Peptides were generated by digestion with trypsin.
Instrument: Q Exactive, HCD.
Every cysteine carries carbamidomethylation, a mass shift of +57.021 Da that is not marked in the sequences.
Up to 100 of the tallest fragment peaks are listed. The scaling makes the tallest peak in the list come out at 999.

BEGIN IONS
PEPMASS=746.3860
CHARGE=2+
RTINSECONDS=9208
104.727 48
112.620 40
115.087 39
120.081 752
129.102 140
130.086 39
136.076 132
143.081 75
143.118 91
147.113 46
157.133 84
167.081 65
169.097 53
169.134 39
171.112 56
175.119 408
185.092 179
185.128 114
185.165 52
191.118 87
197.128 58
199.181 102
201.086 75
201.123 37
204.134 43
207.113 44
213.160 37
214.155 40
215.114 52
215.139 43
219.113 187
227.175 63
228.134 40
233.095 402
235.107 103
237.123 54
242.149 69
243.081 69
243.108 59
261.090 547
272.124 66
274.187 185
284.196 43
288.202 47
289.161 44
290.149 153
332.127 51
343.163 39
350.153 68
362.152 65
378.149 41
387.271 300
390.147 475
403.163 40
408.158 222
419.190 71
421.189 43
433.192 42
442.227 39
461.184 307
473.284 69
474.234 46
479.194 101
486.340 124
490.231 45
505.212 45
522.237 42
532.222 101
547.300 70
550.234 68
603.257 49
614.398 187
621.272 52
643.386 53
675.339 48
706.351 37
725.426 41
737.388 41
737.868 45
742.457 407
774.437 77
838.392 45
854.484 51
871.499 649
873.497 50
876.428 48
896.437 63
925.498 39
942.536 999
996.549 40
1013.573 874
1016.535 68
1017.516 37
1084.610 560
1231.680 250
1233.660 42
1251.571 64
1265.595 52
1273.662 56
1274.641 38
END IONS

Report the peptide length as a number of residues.
The peptide is 13 residues long.

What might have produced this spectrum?
1. EMFAAAEQQVLVR (99%)

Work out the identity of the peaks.
y1	175.119
y2	274.187
y3	387.271
y4	486.340
y5	614.398
y6	742.457
y7	871.499
y8	942.536
y9	1013.573
y10	1084.610
y11	1231.680
b2	261.090
b3	408.158
b4	479.194
b5	550.234
b6	621.272
y6-17	725.426
y9-17	996.549
b2-18	243.081
b3-18	390.147
b4-18	461.184
b5-18	532.222
b6-18	603.257
a2	233.095
a5	522.237
parent-17^2	737.868
internal AA-28	115.087
internal AA	143.081
internal VL-28	185.165
internal FA-28	191.118
internal AE	201.086
internal VL	213.160
internal FA	219.113
internal QV	228.134
internal AAE	272.124
internal FAA	290.149
internal AAAE	343.163
internal MFA	350.153
internal MFAA	421.189
imm F	120.081

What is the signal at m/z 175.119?
At m/z 175.119 the ion is y1, which denotes the last residue (R), charge 1+.

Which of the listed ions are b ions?
b2, b3, b4, b5 and b6.